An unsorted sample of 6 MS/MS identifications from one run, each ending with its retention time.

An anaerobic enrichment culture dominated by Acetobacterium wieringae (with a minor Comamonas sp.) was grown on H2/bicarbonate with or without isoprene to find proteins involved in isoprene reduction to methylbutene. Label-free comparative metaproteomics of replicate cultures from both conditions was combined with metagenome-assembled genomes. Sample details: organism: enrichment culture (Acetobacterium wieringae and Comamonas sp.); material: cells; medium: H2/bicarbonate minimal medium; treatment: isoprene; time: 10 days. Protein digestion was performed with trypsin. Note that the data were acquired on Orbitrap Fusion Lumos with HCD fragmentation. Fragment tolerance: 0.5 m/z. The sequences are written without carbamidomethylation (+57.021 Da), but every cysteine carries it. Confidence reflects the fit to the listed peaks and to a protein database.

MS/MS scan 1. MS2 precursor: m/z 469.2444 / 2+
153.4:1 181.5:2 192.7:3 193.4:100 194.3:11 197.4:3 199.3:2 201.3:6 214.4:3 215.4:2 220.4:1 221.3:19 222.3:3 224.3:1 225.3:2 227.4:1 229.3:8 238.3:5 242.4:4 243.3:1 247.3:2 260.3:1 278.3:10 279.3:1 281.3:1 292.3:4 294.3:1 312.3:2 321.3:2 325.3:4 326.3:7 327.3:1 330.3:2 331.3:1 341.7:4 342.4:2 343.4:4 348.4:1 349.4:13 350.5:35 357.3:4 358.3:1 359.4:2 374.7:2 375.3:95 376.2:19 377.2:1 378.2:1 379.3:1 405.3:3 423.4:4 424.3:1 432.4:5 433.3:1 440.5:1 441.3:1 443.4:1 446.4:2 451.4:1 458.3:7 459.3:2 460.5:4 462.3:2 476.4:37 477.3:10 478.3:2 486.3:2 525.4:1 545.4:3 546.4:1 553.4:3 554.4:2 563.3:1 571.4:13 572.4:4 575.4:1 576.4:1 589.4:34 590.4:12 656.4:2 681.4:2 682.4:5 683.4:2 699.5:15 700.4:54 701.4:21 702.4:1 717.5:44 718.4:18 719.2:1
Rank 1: GYQLTPMK, high
Matched peaks:
* 193.4 = a2
* 221.3 = b2
* 278.3 = y2
* 349.4 = b3
* 350.5 = y6-H2O++
* 357.3 = y3-H2O
* 359.4 = y6++
* 375.3 = y3
* 376.2 = y3 isotope
* 458.3 = y4-H2O
* 476.4 = y4
* 477.3 = y4 isotope
* 545.4 = b5-H2O
* 571.4 = y5-H2O
* 589.4 = y5
* 590.4 = y5 isotope
* 699.5 = y6-H2O
* 700.4 = y6-NH3
* 701.4 = y6-NH3 isotope
* 717.5 = y6
* 718.4 = y6 isotope
Retention time: 29.0 min

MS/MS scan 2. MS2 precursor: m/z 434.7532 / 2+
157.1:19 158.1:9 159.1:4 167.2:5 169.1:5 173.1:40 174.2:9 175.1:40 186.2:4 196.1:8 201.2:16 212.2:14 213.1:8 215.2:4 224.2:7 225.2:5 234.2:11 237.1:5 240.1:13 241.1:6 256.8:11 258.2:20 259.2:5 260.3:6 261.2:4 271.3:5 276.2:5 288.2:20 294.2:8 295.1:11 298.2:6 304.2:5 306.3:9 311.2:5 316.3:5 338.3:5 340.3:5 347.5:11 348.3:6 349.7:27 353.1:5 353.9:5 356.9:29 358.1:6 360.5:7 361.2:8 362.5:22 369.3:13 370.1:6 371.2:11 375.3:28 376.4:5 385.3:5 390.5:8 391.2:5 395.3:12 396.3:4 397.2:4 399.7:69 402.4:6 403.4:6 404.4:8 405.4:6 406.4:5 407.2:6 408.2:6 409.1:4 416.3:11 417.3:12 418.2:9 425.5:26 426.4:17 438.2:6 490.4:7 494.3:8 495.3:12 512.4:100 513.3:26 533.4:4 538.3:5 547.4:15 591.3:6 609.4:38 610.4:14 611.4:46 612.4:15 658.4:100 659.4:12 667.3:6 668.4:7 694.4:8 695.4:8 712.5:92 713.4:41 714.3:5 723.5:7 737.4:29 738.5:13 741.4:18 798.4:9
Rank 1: GVTVSHLR, high
Matched peaks:
* 157.1 = b2
* 175.1 = y1
* 240.1 = b3-H2O
* 256.8 = y4++
* 258.2 = b3
* 288.2 = y2
* 306.3 = y5++
* 356.9 = y6++
* 416.3 = a5
* 494.3 = y4-H2O
* 495.3 = y4-NH3
* 512.4 = y4
* 513.3 = y4 isotope
* 611.4 = y5
* 612.4 = y5 isotope
* 694.4 = b7
* 695.4 = y6-NH3
* 712.5 = y6
* 713.4 = y6 isotope
Retention time: 24.3 min

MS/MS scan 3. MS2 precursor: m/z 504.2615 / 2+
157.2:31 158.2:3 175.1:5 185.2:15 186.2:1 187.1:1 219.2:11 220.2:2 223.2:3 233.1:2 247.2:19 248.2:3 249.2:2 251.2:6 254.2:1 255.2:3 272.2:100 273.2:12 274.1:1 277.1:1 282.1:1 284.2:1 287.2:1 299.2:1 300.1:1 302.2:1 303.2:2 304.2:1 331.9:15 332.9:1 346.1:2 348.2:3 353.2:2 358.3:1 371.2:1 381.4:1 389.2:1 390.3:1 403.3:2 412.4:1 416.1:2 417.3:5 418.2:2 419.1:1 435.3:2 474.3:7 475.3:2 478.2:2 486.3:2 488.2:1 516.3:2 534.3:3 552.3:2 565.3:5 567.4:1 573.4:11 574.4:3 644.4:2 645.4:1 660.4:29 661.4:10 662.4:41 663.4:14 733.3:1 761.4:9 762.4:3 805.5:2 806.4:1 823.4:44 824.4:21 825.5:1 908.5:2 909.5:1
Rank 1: AIYSVSDPR, high
Matched peaks:
* 157.2 = a2 or y1-H2O
* 175.1 = y1
* 185.2 = b2
* 255.2 = y2-NH3
* 272.2 = y2
* 348.2 = b3
* 403.3 = y7-H2O++
* 417.3 = b4-H2O
* 418.2 = b4-H2O isotope
* 435.3 = b4
* 474.3 = y4
* 475.3 = y4 isotope
* 534.3 = b5
* 573.4 = y5
* 574.4 = y5 isotope
* 660.4 = y6
* 661.4 = y6 isotope
* 823.4 = y7
* 824.4 = y7 isotope
Retention time: 27.3 min

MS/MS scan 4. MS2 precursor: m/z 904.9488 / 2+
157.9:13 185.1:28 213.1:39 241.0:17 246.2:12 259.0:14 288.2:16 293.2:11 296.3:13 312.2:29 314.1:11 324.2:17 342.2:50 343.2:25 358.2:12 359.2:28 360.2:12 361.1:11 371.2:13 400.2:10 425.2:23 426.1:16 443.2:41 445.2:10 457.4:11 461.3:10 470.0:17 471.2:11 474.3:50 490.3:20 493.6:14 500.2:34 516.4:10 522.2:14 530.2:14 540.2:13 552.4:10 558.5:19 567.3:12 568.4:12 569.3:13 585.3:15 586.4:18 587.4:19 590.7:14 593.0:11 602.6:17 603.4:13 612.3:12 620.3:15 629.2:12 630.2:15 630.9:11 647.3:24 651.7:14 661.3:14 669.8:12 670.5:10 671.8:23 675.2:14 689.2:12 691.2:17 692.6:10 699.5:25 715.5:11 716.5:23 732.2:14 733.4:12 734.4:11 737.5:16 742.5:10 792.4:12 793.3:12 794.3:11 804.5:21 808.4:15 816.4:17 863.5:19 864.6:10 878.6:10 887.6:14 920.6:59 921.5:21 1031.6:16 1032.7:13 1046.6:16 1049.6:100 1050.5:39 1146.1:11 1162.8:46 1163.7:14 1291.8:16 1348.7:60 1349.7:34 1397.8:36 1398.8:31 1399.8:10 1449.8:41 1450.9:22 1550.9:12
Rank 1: (+43.01)-NTTTGEIEGFEIDLVK, fairly high
Matched peaks:
* 241.0 = b2-H2O
* 246.2 = y2
* 259.0 = b2
* 342.2 = b3-H2O
* 359.2 = y3
* 360.2 = b3
* 443.2 = b4-H2O
* 474.3 = y4
* 490.3 = a5
* 500.2 = b5-H2O
* 587.4 = y5
* 629.2 = b6-H2O
* 630.2 = b6-NH3
* 647.3 = b6
* 716.5 = y6
* 742.5 = b7-H2O
* 863.5 = y7
* 864.6 = y7 isotope
* 920.6 = y8
* 921.5 = y8 isotope
* 1031.6 = y9-H2O
* 1032.7 = y9-H2O isotope
* 1049.6 = y9
* 1050.5 = y9 isotope
* 1162.8 = y10
* 1163.7 = y10 isotope
* 1291.8 = y11
* 1348.7 = y12
* 1349.7 = y12 isotope
* 1449.8 = y13
* 1450.9 = y13 isotope
* 1550.9 = y14
Retention time: 41.9 min

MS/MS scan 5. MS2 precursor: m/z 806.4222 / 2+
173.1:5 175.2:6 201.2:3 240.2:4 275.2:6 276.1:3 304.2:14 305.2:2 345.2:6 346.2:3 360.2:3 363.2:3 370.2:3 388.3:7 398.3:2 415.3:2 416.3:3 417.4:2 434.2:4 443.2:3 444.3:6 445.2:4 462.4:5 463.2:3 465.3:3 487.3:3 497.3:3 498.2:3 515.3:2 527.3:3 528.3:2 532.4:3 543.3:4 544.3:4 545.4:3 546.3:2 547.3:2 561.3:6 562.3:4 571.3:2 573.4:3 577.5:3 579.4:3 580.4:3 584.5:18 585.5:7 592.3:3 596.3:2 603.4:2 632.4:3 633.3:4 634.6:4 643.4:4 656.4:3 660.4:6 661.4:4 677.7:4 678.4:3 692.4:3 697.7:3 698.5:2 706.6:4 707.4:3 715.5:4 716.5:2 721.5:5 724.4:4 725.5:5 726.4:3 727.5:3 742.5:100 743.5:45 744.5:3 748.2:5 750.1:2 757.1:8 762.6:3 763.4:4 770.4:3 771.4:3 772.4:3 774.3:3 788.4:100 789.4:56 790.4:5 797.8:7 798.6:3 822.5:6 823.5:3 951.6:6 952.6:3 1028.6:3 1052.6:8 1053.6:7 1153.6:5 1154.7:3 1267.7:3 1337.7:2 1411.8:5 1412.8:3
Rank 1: VTGSNTTETHPVIGAK, high
Matched peaks:
* 173.1 = a2
* 240.2 = b3-H2O
* 275.2 = y3
* 345.2 = b4
* 370.2 = y4-H2O
* 388.3 = y4
* 487.3 = y5
* 532.4 = a6
* 543.3 = b6-NH3
* 584.5 = y6
* 585.5 = y6 isotope
* 633.3 = a7
* 643.4 = b7-H2O
* 661.4 = b7
* 721.5 = y7
* 757.1 = y15++
* 822.5 = y8
* 823.5 = y8 isotope
* 951.6 = y9
* 952.6 = y9 isotope
* 1028.6 = b10
* 1052.6 = y10
* 1153.6 = y11
* 1154.7 = y11 isotope
* 1267.7 = y12
* 1411.8 = y14
* 1412.8 = y14 isotope
Retention time: 24.2 min

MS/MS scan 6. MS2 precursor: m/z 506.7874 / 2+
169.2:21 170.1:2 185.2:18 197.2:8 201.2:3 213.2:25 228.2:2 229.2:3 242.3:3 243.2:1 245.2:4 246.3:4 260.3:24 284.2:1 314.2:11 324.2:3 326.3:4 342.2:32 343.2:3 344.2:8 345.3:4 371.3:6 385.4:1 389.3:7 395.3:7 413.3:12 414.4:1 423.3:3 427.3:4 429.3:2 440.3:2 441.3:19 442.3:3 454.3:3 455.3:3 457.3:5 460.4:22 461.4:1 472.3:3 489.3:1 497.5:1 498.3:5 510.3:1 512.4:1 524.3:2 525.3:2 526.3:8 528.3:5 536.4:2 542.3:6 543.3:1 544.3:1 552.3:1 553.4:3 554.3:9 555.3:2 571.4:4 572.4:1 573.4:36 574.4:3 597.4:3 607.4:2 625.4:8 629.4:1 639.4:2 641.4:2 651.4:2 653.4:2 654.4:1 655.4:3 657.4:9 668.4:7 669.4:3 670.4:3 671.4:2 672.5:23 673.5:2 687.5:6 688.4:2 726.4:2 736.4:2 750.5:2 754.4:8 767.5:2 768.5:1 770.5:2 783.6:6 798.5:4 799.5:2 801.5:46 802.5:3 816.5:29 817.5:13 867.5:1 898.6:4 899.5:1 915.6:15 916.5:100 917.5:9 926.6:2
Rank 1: PVENLDVVK, high
Matched peaks:
* 169.2 = a2
* 197.2 = b2
* 229.2 = y2-NH3
* 246.3 = y2
* 326.3 = b3
* 344.2 = y6++
* 345.3 = y3
* 423.3 = b4-NH3
* 440.3 = b4
* 460.4 = y4
* 461.4 = y4 isotope
* 536.4 = b5-NH3
* 553.4 = b5
* 573.4 = y5
* 574.4 = y5 isotope
* 668.4 = b6
* 687.5 = y6
* 688.4 = y6 isotope
* 750.5 = b7-NH3
* 767.5 = b7
* 768.5 = b7 isotope
* 798.5 = y7-H2O
* 816.5 = y7
* 817.5 = y7 isotope
* 898.6 = y8-NH3
* 899.5 = y8-NH3 isotope
* 915.6 = y8
Retention time: 37.5 min